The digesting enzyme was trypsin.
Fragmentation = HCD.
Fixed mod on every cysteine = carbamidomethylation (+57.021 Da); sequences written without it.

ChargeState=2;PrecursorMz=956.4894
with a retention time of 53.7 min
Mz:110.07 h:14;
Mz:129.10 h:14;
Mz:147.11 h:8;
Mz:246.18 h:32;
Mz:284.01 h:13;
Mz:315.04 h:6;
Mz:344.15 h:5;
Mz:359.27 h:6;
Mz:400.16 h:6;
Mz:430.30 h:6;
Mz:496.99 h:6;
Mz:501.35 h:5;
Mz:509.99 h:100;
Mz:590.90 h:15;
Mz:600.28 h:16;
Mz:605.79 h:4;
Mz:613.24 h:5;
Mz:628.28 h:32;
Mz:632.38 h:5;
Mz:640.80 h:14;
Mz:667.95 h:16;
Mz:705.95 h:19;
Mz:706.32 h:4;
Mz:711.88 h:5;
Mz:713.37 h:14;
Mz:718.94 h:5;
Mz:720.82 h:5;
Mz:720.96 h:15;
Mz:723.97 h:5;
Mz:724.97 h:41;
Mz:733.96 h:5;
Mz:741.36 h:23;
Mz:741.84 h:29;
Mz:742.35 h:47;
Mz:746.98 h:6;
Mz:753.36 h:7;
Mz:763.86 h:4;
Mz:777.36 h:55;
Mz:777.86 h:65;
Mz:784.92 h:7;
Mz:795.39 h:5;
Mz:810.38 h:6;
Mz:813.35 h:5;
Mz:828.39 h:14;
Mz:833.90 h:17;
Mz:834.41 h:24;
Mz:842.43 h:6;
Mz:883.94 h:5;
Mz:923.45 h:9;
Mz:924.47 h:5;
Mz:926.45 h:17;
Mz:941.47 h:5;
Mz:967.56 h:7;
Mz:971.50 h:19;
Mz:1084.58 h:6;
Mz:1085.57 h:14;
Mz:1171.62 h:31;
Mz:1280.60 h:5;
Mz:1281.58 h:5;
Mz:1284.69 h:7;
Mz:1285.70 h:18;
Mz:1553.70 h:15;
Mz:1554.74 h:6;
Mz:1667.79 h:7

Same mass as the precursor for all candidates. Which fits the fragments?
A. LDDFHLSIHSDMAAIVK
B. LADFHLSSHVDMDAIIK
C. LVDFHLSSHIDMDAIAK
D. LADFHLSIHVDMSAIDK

A, LDDFHLSIHSDMAAIVK. How many b and y ions match? 24 for A, 1 for B, 1 for C and 1 for D.

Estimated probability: 0.99
Ions assigned: 110.07: imm H, 129.10: y1-H2O, 147.11: y1, 246.18: y2, 344.15: b3, 359.27: y3, 400.16: internal-DFH, 430.30: y4, 501.35: y5, 600.28: a5, 628.28: b5, 632.38: y6, 640.80: b11(2+), 706.32: b12(2+), 713.37: a6, 741.36: b6, 741.84: b13(2+), 742.35: b13(2+) M+1, 777.36: b14(2+), 777.86: b14(2+) M+1, 784.92: y14(2+), 810.38: b7-H2O, 828.39: b7, 833.90: b15(2+), 842.43: y15(2+), 941.47: b8, 971.50: y9, 1084.58: y10, 1171.62: y11, 1280.60: b11, 1284.69: y12, 1553.70: b14